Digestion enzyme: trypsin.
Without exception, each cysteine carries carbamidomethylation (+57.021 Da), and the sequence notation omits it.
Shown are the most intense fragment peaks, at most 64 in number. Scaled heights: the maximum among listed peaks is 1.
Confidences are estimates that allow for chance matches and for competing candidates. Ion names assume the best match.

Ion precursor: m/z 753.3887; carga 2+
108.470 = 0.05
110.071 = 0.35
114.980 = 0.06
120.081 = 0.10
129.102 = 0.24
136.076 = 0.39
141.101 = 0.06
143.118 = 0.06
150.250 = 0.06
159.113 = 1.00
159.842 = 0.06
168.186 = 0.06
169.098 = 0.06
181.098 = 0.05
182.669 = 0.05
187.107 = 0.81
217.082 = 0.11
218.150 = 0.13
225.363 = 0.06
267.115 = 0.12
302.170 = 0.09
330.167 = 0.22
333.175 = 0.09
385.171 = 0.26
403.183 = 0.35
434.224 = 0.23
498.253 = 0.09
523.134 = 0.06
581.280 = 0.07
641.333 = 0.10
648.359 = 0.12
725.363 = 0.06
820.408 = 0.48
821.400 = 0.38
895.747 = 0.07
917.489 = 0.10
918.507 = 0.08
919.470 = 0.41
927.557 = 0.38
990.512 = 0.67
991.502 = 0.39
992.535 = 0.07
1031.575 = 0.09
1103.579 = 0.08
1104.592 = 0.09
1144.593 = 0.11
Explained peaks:
129.102  y(1)-H2O
159.113  a(2)
169.098  b(2)-H2O
187.107  b(2)
217.082  int(TD)
218.150  y(2)
330.167  int(TDI)
333.175  y(3)
385.171  b(4)-H2O
403.183  b(4)
434.224  y(4)
498.253  b(5)-H2O
648.359  y(6)
820.408  y(8)
919.470  y(9)
990.512  y(10)
1103.579  y(11)
1104.592  y(11) isotope
Rank 1: SVTDIAVGDTLTDAK (confidence 99%)
Modifications: none; Elemental formula: C63H108N16O26; Calculated mass: 1504.7621 Da; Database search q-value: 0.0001; Source protein: Elongation factor 4 (lepA, O25122); Observed mass: 1504.763 Da; Order not shown by the fragments: S1-V2, T3-D4, G8-D9, T10-L11, A14-K15